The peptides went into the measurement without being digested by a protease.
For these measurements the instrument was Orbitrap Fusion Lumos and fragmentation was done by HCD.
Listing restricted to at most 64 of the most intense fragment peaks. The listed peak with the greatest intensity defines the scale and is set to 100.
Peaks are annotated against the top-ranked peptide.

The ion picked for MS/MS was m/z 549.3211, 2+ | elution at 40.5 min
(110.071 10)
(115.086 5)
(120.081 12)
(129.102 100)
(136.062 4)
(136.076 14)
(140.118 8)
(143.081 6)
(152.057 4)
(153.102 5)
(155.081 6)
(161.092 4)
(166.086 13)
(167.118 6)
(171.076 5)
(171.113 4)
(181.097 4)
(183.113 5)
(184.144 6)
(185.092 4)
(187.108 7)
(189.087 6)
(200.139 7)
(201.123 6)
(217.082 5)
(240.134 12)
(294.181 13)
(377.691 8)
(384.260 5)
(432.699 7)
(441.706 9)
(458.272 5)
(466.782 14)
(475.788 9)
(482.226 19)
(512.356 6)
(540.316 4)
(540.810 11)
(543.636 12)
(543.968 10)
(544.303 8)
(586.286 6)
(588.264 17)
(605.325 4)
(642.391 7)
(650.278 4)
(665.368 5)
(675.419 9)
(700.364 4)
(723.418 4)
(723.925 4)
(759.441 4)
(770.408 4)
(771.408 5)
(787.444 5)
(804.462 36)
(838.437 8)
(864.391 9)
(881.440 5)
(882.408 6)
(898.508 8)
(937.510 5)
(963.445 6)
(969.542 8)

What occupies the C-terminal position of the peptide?
Phenylalanine, i.e. F.

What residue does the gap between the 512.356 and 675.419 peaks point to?
The gap is 163.063, which matches tyrosine (Y), residue mass 163.063.

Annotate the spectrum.
y1 (166.09) | y2 (294.18) | y4 (586.29) | y6 (770.41) | y7 (898.51) | y8 (969.54) | b2 (200.14) | b5 (512.36) | b6 (675.42) | b7 (804.46) | b8^2 (466.78) | b2-NH3 (183.11) | b8-NH3^2 (458.27) | precursor-H2O^2 (540.32) | precursor-NH3^2 (540.81) | internal-AKAI (384.26) | imm F (120.08) | imm Y (136.08)

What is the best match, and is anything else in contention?
KAKAIYEKF
Estimated confidence: 99%
Competing matches: -

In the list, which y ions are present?
y1, y2, y4, y6, y7 and y8.

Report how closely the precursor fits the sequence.
The calculated m/z comes out at 549.3213, for an error of -0.4 ppm.

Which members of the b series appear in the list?
b2, b5, b6, b7 and b8.